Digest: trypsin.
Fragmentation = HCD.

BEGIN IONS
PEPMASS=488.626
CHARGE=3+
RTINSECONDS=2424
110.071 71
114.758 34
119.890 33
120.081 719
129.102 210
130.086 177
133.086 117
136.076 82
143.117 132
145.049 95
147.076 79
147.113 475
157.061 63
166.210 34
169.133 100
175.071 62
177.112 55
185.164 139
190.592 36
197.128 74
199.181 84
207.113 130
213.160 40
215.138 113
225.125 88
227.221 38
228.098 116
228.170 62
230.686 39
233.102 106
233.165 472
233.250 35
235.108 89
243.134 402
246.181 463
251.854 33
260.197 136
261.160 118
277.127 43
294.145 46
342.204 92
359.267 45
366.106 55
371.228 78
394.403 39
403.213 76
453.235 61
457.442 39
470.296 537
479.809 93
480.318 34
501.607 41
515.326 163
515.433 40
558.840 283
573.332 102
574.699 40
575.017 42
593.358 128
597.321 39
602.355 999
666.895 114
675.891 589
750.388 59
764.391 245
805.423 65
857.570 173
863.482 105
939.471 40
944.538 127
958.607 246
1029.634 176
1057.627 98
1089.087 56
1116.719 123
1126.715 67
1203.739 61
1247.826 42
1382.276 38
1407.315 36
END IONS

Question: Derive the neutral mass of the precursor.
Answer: 1462.856 Da, obtained as 3 × (m/z − 1.00728).

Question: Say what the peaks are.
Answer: 147.113 is y1 +K, 260.197 is y2 +I, 857.570 is y7, 958.607 is y8 +T, 479.809 is y8²⁺, 1029.634 is y9 +A, 515.326 is y9²⁺, 558.840 is y10²⁺ +S, 602.355 is y11²⁺ +S, 675.891 is y12²⁺ +F, 261.160 is b2 +IF, 129.102 is y1-H2O, 130.086 is y1-NH3, 371.228 is y3-NH3, 593.358 is y11-H2O²⁺, 666.895 is y12-H2O²⁺, 233.165 is a2, 147.076 is internal SS-CO, 157.061 is internal SS-H2O, 175.071 is internal SS, 207.113 is internal FS-CO, 235.108 is internal FS, 120.081 is imm(F)

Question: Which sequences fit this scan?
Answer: IFSSATSLRLQIK
Match confidence: 0.99
Lower-ranked matches: none in contention